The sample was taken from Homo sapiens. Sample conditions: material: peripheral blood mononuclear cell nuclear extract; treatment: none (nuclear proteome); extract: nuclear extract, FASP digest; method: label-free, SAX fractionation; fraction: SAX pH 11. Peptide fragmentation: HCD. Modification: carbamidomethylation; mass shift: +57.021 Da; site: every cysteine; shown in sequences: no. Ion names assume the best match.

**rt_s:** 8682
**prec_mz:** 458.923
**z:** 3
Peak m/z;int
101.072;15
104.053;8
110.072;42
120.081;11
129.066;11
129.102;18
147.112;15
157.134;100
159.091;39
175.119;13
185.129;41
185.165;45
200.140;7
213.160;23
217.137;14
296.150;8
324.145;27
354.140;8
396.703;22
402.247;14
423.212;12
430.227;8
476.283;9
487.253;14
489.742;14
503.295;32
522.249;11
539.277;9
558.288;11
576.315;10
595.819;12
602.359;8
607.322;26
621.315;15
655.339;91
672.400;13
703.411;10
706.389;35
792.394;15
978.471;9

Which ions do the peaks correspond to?
101.072: AG-CO internal
110.072: imm. H
129.066: AG internal
129.102: y1-H2O
147.112: y1
157.134: a2
159.091: imm. W
185.129: b2
185.165: LV-CO internal
213.160: LV internal
296.150: WH-CO internal
324.145: WH internal
396.703: y8++
423.212: VWH internal
430.227: y4
487.253: y5
489.742: y9++
539.277: y10++
558.288: y6
595.819: y11++
655.339: y7
792.394: y8
978.471: y9

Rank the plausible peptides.
ALLVWHPAGPGEK (prob. 0.99)